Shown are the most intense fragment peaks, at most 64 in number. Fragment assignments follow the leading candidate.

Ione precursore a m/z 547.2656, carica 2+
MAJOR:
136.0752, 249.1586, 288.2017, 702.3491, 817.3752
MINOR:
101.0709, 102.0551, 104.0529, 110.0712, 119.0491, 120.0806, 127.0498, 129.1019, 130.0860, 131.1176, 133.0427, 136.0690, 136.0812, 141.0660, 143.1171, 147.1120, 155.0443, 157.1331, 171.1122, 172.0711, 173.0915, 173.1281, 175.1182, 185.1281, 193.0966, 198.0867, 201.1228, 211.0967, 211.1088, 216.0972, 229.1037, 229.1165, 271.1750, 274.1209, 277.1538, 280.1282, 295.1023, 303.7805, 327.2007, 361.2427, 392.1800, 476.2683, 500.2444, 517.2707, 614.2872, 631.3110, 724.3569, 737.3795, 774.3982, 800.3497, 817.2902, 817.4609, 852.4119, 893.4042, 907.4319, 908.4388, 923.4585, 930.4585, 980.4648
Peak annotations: imm Y 136.0752; y7 817.3752; a2 249.1586; y2 288.2017; y6 702.3491; y1 175.1182; y8 930.4585; y5 631.3110; b2 277.1538; b3 392.1800; y7-NH3 800.3497; int(LD-CO) 201.1228; int(LD) 229.1165; y4 517.2707; y4-NH3 500.2444; y2-NH3 271.1750; y5-NH3 614.2872
Top candidate: YLDANNDIR
P(correct): 0.99
PTMs: none | Monoisotopic mass: 1092.5200 Da | Precursor error: -3.1 ppm | Cleavages seen: 7 of 8 | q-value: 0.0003 | Order not fixed by the main ion series: N6-D7

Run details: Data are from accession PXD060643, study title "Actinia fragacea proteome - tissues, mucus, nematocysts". Sample source (organism): Actinia fragacea. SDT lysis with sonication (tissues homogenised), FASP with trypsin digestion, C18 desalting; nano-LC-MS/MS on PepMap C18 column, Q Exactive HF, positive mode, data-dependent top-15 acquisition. Peptides were produced with trypsin as the protease. Tandem mass spectra were obtained on Q Exactive HF by means of HCD fragmentation.